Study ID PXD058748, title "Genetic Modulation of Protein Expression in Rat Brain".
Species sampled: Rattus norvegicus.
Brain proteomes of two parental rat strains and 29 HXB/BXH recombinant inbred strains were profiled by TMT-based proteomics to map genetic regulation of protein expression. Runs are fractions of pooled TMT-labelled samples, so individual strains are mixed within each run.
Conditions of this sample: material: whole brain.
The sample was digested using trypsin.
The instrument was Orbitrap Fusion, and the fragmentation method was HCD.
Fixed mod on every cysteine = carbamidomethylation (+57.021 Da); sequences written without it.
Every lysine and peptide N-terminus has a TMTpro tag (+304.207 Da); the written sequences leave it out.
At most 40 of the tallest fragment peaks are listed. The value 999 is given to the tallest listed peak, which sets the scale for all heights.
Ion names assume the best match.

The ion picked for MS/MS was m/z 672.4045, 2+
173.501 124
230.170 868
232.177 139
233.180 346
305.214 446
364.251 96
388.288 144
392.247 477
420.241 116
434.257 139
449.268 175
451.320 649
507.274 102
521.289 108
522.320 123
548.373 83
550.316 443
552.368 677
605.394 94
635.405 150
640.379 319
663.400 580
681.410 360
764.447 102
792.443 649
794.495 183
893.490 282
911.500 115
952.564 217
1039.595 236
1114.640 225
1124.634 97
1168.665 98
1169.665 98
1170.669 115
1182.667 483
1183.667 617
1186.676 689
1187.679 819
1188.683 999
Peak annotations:
| m/z | ion |
|---|---|
| 451.320 | y1 |
| 552.368 | y2 |
| 434.257 | b1 |
| 792.443 | b5 |
| 893.490 | b6 |
| 635.405 | y3-H2O |
| 764.447 | a5 |
| 663.400 | parent-H2O^2 |
| 305.214 | whole tag |
Assignment: EVSATTK
How sure: low, 40%
Other candidates: ELASSTK [very low, 20%]
More than one peptide fits the precursor and some of the fragments.
Observed mass: 1342.794 Da